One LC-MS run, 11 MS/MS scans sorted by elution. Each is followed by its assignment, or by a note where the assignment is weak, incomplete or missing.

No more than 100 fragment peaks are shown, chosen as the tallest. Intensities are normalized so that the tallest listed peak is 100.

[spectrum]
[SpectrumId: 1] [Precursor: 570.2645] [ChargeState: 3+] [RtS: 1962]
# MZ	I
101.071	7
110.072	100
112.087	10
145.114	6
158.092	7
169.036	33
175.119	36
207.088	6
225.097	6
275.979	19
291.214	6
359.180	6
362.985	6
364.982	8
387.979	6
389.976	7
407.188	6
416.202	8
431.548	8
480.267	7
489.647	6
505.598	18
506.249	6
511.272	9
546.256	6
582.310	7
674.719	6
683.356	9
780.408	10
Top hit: [iTRAQ4plex]-QTHNHS[Phospho]PTAAQHR
Conf.: high
Error: +0.2 ppm | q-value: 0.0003 | Measured neutral mass: 1707.772 Da | Residues the ladder does not order: Q1-H3, N4-S6, A9-H12
Matched peaks:
mz,ion
110.072,imm(H)
175.119,y1
780.408,y7
112.087,imm(R-NH3)
511.272,b3
683.356,y6
416.202,b6-H3PO4++
158.092,y1-NH3
101.071,imm(Q)
582.310,y5

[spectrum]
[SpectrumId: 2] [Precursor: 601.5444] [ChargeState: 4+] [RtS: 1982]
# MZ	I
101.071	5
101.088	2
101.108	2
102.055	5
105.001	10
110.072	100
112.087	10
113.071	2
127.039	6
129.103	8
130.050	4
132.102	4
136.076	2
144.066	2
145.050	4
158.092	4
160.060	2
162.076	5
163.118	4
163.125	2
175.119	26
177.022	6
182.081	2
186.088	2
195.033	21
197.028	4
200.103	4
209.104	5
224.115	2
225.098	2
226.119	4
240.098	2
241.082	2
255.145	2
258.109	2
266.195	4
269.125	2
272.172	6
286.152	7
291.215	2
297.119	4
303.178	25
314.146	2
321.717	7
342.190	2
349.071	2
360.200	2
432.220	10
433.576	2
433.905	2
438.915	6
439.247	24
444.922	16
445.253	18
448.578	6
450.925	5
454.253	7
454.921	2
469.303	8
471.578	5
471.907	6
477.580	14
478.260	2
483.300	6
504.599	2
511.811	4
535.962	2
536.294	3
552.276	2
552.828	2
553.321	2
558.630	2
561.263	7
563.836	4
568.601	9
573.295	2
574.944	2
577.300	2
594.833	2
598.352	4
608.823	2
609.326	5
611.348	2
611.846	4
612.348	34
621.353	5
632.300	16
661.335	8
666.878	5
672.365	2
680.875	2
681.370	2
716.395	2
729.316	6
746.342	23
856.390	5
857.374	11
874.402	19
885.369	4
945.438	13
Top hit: [iTRAQ4plex]-K[iTRAQ4plex]RS[Phospho]VSHGSNHAQNAEEQR
Conf.: moderate
Other contenders: [iTRAQ4plex]-K[iTRAQ4plex]RSVS[Phospho]HGSNHAQNAEEQR [very low]
Measured neutral mass: 2402.148 Da
Matched peaks, taking the likeliest candidate:
mz,ion
110.072,imm(H)
612.348,b9-H3PO4++
175.119,y1
303.178,y2
746.342,y6
874.402,y7
632.300,y5
945.438,y8
857.374,y7-NH3
112.087,imm(R-NH3)
432.220,y3
661.335,b9++
286.152,y2-NH3
321.717,b3-H3PO4++
561.263,y4
729.316,y6-NH3
483.300,b6-H3PO4++
856.390,y7-H2O
209.104,internal HA
102.055,imm(E)
101.071,imm(Q)
158.092,y1-NH3
511.811,b7-H3PO4++
200.103,internal AQ
186.088,internal NA
716.395,b11-H3PO4++
314.146,internal AQN
680.875,b10-H3PO4++
225.098,internal SH
240.098,internal EQ-H2O
258.109,internal EQ

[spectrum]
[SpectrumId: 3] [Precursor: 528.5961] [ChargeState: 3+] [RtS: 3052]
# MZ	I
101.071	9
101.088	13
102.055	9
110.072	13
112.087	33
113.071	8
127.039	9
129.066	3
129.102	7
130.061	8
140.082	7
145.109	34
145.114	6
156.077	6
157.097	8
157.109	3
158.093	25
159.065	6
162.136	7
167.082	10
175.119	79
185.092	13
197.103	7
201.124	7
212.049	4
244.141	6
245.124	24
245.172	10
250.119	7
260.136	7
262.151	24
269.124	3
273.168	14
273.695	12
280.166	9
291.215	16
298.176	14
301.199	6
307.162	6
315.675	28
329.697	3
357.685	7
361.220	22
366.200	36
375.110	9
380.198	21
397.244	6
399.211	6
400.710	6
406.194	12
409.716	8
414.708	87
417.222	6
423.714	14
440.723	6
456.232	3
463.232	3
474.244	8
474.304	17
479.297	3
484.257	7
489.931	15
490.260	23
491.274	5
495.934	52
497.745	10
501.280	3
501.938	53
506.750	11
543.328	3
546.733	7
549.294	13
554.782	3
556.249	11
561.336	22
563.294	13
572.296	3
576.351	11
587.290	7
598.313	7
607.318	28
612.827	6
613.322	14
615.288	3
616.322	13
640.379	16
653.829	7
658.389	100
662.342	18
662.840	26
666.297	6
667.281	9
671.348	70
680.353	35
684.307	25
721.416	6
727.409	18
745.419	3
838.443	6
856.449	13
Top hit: [iTRAQ4plex]-QGSGRES[Phospho]PSLVSR
Conf.: very high
Error: +4.9 ppm | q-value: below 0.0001 | Measured neutral mass: 1582.766 Da | Residues the ladder does not order: G2-S3
Matched peaks:
mz,ion
658.389,y6
414.708,b7-H3PO4++
175.119,y1
495.934,prec-H3PO4+++
145.109,cleaved tag
112.087,imm(R-NH3)
607.318,y12-H3PO4++
315.675,b5++
158.093,y1-NH3
245.124,y2-NH3
262.151,y2
361.220,y3
561.336,y5
380.198,b6++
727.409,y7-H3PO4
474.304,y4
640.379,y6-H2O
298.176,internal PSL
613.322,b5-NH3
273.168,b1
185.092,internal PS
856.449,y8-H3PO4
563.294,b10-H3PO4++
506.750,b9-H3PO4++
245.172,a1
167.082,internal PS-H2O
101.071,imm(Q)
102.055,imm(E)
280.166,internal PSL-H2O
474.244,b4
157.097,internal PS-CO
546.733,b9-H2O++
201.124,internal SL
307.162,b5-NH3++
244.141,y2-H2O
399.211,b3-H2O
397.244,internal PSLV
612.827,b11-H3PO4++
417.222,b3
456.232,b4-H2O
463.232,b8-H3PO4++
329.697,y6++
157.109,y1-H2O
543.328,y5-H2O

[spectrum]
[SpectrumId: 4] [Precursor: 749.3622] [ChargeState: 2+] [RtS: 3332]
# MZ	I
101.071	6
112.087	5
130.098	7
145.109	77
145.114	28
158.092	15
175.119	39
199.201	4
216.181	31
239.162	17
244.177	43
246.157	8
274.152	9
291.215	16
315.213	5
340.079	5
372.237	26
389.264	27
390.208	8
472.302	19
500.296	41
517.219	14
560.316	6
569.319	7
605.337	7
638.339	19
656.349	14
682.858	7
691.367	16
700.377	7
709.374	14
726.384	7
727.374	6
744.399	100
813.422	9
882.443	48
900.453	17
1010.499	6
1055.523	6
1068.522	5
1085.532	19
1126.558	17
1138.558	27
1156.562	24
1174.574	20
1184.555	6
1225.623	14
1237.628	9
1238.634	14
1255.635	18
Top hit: [iTRAQ4plex]-VAGQSS[Phospho]PSGIQSR
Conf.: high
Error: -0.5 ppm | Measured neutral mass: 1496.710 Da | Residues the ladder does not order: S5-S6, P7-S8, G9-I10, Q11-S12
Matched peaks:
mz,ion
744.399,y7
145.109,cleaved tag
244.177,b1
500.296,b4
175.119,y1
216.181,a1
372.237,b3
1156.562,y12-H3PO4
1085.532,y11-H3PO4
472.302,a4
900.453,y9-H3PO4
158.092,y1-NH3
656.349,b6-H3PO4
1225.623,b12-H3PO4
813.422,y8-H3PO4
390.208,y3
569.319,b5-H2O
726.384,y7-H2O
700.377,prec-H3PO4++
727.374,y7-NH3
101.071,imm(Q)
560.316,y5
315.213,b2
112.087,imm(R-NH3)

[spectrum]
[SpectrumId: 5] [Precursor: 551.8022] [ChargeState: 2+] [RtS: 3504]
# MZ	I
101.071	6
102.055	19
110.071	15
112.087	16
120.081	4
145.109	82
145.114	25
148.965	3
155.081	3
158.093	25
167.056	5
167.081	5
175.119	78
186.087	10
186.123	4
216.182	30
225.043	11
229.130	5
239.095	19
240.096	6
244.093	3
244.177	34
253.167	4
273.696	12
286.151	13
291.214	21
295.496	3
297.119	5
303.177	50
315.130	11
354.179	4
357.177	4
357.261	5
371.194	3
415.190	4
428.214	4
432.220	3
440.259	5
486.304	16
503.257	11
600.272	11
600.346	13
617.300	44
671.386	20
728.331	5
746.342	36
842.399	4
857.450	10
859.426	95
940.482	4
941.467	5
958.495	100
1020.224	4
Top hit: [iTRAQ4plex]-VLENAEGAR
Conf.: very high
Error: -0.2 ppm | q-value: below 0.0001 | Measured neutral mass: 1101.590 Da | Residues the ladder does not order: none
Matched peaks:
mz,ion
859.426,y8
145.109,cleaved tag
175.119,y1
303.177,y3
617.300,y6
746.342,y7
244.177,b1
216.182,a1
158.093,y1-NH3
671.386,b5
102.055,imm(E)
486.304,b3
112.087,imm(R-NH3)
286.151,y3-NH3
600.346,b4
600.272,y6-NH3
315.130,internal ENA
503.257,y5
857.450,b7
186.087,internal NA
357.261,b2
229.130,y2-NH3
297.119,internal ENA-H2O
728.331,y7-H2O
842.399,y8-NH3
415.190,y4-NH3
428.214,internal LENA
357.177,internal LEN
432.220,y4
244.093,internal EN

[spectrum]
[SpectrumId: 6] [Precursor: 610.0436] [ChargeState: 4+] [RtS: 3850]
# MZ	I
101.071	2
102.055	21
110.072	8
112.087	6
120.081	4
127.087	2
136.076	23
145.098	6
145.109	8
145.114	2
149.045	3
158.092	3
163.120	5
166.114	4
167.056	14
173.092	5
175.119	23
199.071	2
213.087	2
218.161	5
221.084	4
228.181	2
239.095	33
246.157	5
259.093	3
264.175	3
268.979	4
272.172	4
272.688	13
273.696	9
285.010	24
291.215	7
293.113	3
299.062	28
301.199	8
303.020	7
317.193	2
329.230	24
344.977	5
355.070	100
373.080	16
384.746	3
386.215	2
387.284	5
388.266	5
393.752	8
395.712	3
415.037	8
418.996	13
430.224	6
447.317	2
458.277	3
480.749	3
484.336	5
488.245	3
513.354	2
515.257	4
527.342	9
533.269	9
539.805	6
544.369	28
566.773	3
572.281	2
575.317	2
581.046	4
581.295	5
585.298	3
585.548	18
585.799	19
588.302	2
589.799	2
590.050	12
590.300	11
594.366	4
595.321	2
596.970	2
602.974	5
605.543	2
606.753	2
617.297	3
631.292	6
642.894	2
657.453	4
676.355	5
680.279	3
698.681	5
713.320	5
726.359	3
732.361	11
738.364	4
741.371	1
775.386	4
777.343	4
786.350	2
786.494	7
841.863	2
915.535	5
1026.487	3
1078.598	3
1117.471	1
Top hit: [iTRAQ4plex]-TASETRS[Phospho]EGSEYEEIPK[iTRAQ4plex]R
Conf.: high
Error: +1.6 ppm | Measured neutral mass: 2436.145 Da | Residues the ladder does not order: S3-E4, T5-R6, S7-E8, G9-E11
Matched peaks:
mz,ion
544.369,y3
329.230,y4++
175.119,y1
136.076,imm(Y)
102.055,imm(E)
585.799,prec-H3PO4++++ iso1
585.548,prec-H3PO4++++
272.688,y3++
732.361,y11-NH3++
527.342,y3-NH3
533.269,b4
145.109,cleaved tag
393.752,y5++
786.494,y5
539.805,y7++
631.292,b11-H3PO4++
112.087,imm(R-NH3)
430.224,b7-H3PO4++
676.355,y10++
915.535,y6
246.157,b1
218.161,a1
777.343,b13-H3PO4++
515.257,b4-H2O
775.386,y12-H3PO4++
657.453,y4
384.746,y5-H2O++
158.092,y1-NH3
680.279,b11++
458.277,y6++
566.773,b10-H3PO4++
395.712,b6++
264.175,y3-NH3++
1078.598,y7
386.215,b3-H2O
595.321,y8-H2O++
317.193,b2
841.863,b14-H3PO4++
606.753,b10-H2O++
605.543,prec-H2O++++
447.317,y2

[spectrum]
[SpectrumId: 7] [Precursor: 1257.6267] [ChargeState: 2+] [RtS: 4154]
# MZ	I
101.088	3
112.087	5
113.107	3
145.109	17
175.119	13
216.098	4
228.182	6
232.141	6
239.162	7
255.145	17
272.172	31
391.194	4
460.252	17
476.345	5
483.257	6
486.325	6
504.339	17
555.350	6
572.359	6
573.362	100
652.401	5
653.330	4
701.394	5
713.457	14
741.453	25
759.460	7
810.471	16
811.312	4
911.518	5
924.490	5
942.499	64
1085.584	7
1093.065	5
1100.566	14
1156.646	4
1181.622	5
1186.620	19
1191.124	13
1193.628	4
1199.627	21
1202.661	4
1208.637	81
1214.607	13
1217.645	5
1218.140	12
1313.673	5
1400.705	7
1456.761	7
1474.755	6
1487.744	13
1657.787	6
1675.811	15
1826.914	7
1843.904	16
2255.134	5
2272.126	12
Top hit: [iTRAQ4plex]-SK[iTRAQ4plex]S[Phospho]PASTSSVNGTPGSQLSTPR
Conf.: very high
Error: +0.9 ppm | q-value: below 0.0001 | Measured neutral mass: 2513.239 Da | Residues the ladder does not order: P4-A5, S6-T7, G12-T13, P14-S16, Q17-L18, S19-T20
Matched peaks:
mz,ion
573.362,b3-H3PO4
1208.637,prec-H3PO4++
942.499,y9
272.172,y2
741.453,b5-H3PO4
255.145,y2-NH3
504.339,b2
145.109,cleaved tag
460.252,y4
1843.904,y19
1675.811,y17
1100.566,y11
1487.744,y15
1214.607,y12
175.119,y1
1400.705,y14
1474.755,b13-H3PO4
483.257,internal PGSQL
486.325,b2-H2O
1657.787,y17-H2O
232.141,b1
112.087,imm(R-NH3)
1093.065,y21-H3PO4++
476.345,a2
924.490,y9-H2O
1313.673,y13
701.394,y6
1202.661,b10-H3PO4
653.330,b3-H2O
216.098,internal SQ

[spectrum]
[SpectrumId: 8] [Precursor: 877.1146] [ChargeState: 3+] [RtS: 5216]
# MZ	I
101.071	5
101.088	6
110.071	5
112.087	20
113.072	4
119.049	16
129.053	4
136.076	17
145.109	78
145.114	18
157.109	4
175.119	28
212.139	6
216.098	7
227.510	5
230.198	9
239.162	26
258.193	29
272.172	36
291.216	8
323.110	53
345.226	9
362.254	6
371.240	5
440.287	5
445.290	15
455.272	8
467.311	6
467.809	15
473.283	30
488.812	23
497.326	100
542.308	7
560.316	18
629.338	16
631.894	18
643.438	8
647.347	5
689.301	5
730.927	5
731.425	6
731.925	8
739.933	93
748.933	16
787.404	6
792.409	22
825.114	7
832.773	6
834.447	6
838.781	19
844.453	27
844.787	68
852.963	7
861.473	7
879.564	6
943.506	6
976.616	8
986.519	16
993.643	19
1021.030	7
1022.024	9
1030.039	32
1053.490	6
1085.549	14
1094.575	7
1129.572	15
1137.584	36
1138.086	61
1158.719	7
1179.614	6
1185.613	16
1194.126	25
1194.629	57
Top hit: [iTRAQ4plex]-LSQSSYQDSESLS[Phospho]PPRK[iTRAQ4plex]VPR
Conf.: high
Other contenders: [iTRAQ4plex]-LSQSSYQDSES[Phospho]LSPPRK[iTRAQ4plex]VPR [very low]
Error: +2.6 ppm | Measured neutral mass: 2628.322 Da | Residues the ladder does not order: Y6-D8, S9-S13, P14-R16
Matched peaks, taking the likeliest candidate:
mz,ion
497.326,y7++
739.933,y12-H3PO4++
145.109,cleaved tag
844.787,prec-H3PO4+++ iso1
1138.086,y19-H3PO4++ iso1
1137.584,y19-H3PO4++
272.172,y2
1030.039,y17-H3PO4++
473.283,b3
258.193,b1
175.119,y1
844.453,prec-H3PO4+++
488.812,y7-NH3++
112.087,imm(R-NH3)
993.643,y7
560.316,b4
631.894,y10-H3PO4++
136.076,imm(Y)
986.519,y16-H3PO4++
629.338,b5-H2O
445.290,a3
230.198,a1
345.226,b2
976.616,y7-NH3
643.438,y4
455.272,b3-H2O
216.098,internal SQ
861.473,y14-H3PO4++
542.308,b4-H2O
1053.490,b8
879.564,y6-NH3
371.240,y3
440.287,y6-NH3++
647.347,b5
101.071,imm(Q)
157.109,y1-H2O

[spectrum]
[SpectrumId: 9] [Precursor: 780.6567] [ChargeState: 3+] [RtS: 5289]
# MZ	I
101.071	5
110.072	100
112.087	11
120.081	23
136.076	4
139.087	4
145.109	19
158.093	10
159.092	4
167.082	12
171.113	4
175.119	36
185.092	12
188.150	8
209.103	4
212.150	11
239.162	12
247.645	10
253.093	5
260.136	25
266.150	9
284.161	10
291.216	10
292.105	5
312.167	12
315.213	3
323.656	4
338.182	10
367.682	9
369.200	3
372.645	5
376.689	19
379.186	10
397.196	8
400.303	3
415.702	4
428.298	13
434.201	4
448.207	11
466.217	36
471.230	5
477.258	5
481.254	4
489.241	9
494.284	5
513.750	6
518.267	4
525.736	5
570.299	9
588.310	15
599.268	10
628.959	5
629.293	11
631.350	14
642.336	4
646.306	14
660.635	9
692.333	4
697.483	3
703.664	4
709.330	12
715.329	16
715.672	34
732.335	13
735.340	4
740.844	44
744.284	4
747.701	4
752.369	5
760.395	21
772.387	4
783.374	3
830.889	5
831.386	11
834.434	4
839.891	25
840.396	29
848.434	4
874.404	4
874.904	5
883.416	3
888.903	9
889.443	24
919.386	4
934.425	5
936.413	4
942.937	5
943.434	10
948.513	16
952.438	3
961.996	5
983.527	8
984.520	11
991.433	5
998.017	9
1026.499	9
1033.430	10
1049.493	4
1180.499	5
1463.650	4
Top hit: [iTRAQ4plex]-DHS[Phospho]PTPSVFNS[Phospho]DEERYR
Conf.: very high
Error: +4.4 ppm | Measured neutral mass: 2338.948 Da | Residues the ladder does not order: S3-S11
Matched peaks:
mz,ion
110.072,imm(H)
740.844,y12-H3PO4++
466.217,b3-H3PO4
175.119,y1
840.396,y14-H3PO4++ iso1
260.136,b1
839.891,y14-H3PO4++
120.081,imm(F)
145.109,cleaved tag
376.689,y5++
185.092,internal PS
167.082,internal PS-H2O
312.167,y4++
112.087,imm(R-NH3)
338.182,y2
247.645,y3++
599.268,y9-H3PO4++
158.093,y1-NH3
284.161,internal PSV
379.186,b2-H2O
266.150,internal PSV-H2O
367.682,y5-H2O++
397.196,b2
752.369,y5
372.645,b5-H2O++
494.284,y3
525.736,y8-H3PO4++
477.258,y3-NH3
744.284,b5-H2O
434.201,y6++
735.340,y5-NH3
136.076,imm(Y)
936.413,y7-H3PO4
369.200,a2

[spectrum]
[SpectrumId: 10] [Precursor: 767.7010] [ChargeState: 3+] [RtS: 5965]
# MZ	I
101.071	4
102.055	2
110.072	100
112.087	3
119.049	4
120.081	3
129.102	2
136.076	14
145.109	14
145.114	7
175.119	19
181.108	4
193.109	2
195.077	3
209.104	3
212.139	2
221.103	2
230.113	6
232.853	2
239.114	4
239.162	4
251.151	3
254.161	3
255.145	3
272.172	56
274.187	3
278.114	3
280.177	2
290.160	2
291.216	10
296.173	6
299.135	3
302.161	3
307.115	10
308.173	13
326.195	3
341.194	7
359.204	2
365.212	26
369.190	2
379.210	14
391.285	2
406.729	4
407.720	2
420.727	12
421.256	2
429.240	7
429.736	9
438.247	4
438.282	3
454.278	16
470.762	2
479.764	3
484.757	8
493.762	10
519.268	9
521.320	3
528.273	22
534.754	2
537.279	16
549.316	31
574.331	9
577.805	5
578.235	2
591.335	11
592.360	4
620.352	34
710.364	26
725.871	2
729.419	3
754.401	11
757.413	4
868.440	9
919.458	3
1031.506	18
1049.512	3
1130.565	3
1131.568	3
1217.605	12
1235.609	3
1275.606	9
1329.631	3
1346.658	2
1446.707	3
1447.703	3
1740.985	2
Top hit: [iTRAQ4plex]-YLQAHTQSVYNYHLS[Phospho]PR
Conf.: very high
Error: -2.1 ppm | Measured neutral mass: 2300.081 Da | Residues the ladder does not order: V9-S15
Matched peaks:
mz,ion
110.072,imm(H)
272.172,y2
620.352,b4
549.316,b3
528.273,b8-H2O++
175.119,y1
1031.506,y8-H3PO4
537.279,b8++
454.278,y4-H3PO4
145.109,cleaved tag
136.076,imm(Y)
379.210,b5++
308.173,b1
420.727,b6-H2O++
1217.605,y10-H3PO4
754.401,y6-H3PO4
591.335,y5-H3PO4
493.762,b7++
429.736,b6++
868.440,y7-H3PO4
484.757,b7-H2O++
341.194,y3-H3PO4
230.113,internal TQ
296.173,y5-H3PO4++
577.805,b9-H2O++
592.360,a4
757.413,b5
181.108,internal AH-CO
101.071,imm(Q)
239.114,internal HT
255.145,y2-NH3
1447.703,y12-H3PO4 iso1
251.151,internal HL
112.087,imm(R-NH3)
209.104,internal AH
1446.707,y12-H3PO4
1131.568,y9-H3PO4 iso1
729.419,a5
278.114,internal YN
521.320,a3
1130.565,y9-H3PO4
254.161,y2-H2O
280.177,a1
421.256,b2
221.103,internal HT-H2O
578.235,internal YNYH

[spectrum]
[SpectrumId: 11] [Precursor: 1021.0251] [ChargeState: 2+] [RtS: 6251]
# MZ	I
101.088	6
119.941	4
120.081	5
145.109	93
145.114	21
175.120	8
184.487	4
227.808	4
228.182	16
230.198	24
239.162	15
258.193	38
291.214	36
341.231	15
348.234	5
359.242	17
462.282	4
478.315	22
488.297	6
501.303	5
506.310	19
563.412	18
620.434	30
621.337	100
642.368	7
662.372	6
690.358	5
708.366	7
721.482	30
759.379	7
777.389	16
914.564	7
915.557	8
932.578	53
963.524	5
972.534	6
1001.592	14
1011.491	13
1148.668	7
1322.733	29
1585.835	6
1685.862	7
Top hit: [iTRAQ4plex]-LTFDSSFS[Phospho]PNTGK[iTRAQ4plex]K[iTRAQ4plex]
Conf.: very high
Error: +3.0 ppm | Measured neutral mass: 2040.036 Da | Residues the ladder does not order: S6-S8, P9-N10
Matched peaks:
mz,ion
621.337,b4
145.109,cleaved tag
932.578,y6
258.193,b1
291.214,y1
620.434,y3
721.482,y4
1322.733,y10-H3PO4
230.198,a1
478.315,a3
506.310,b3
563.412,y2
359.242,b2
777.389,b6-H2O
341.231,b2-H2O
1001.592,y7-H3PO4
1011.491,b8-H3PO4
915.557,y6-NH3
914.564,y6-H2O
642.368,internal PNTGK[iTRAQ4plex]
1148.668,y8-H3PO4
1685.862,y13-H3PO4
708.366,b5
488.297,b3-H2O
120.081,imm(F)
501.303,y7-H3PO4++
690.358,b5-H2O

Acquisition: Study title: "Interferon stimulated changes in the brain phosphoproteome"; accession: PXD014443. Organism: Mus musculus. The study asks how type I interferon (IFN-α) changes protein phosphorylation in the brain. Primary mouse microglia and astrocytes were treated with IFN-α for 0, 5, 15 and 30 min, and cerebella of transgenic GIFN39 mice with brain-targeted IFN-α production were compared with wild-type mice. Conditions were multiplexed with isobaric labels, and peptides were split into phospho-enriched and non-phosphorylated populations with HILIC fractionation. Sample conditions: material: primary astrocytes; extract: singly phosphorylated peptides; fraction: 2. enzyme=trypsin. Which instrument? Q Exactive.